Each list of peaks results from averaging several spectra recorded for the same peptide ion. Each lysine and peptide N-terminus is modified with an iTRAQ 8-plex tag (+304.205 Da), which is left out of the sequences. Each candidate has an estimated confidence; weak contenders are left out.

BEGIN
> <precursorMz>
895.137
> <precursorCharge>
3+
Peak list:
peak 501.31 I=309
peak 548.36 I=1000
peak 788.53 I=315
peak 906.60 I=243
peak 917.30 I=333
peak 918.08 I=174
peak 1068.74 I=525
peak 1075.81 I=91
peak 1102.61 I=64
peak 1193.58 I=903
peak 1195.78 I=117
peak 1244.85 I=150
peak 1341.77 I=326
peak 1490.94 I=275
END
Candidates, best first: {"VESVSVPLEVM(+15.99)PSGQFEPLYR": 0.60, "anything else": 0.40}
Fragment annotation: 548.36 = y(4), 1193.58 = y(10), 1075.81 = y(19) 2+, 1244.85 = b(9), 1490.94 = b(11), 1068.74 = b(17) 2+, 788.53 = b(5)-H2O

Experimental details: The material is from Arabidopsis thaliana. The peptide ions were fragmented by CID. Expect fragment mass errors of up to 0.5 m/z.